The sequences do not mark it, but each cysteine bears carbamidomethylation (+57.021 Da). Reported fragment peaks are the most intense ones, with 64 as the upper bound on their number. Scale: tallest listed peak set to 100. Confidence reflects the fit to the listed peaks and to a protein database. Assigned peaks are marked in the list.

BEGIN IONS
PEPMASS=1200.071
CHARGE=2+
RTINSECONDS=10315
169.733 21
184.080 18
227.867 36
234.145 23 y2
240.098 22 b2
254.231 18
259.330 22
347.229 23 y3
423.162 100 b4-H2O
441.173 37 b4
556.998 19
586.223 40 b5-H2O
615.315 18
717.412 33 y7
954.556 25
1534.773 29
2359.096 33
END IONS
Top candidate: (pyro)-QQNSYGGFSSTQDTVVALDALSK
Posterior probability: 90%
Theoretical neutral mass: 2398.1288 Da
Share of listed intensity explained: 54%
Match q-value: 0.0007
Precursor neutral mass: 2398.127 Da
Order not shown by the fragments: Q1-Q2, N3-S4, Y5-V16, A17-A20, S22-K23

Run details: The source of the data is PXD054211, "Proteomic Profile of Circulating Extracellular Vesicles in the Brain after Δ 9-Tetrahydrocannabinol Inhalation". The sample derives from Rattus norvegicus. Recorded for this sample: strain: Wistar; material: cerebrospinal fluid extracellular vesicles; extract: size-exclusion EV isolation, RIPA lysis, tryptic digest. Digestion enzyme: trypsin. Instrument used: Q Exactive HF-X.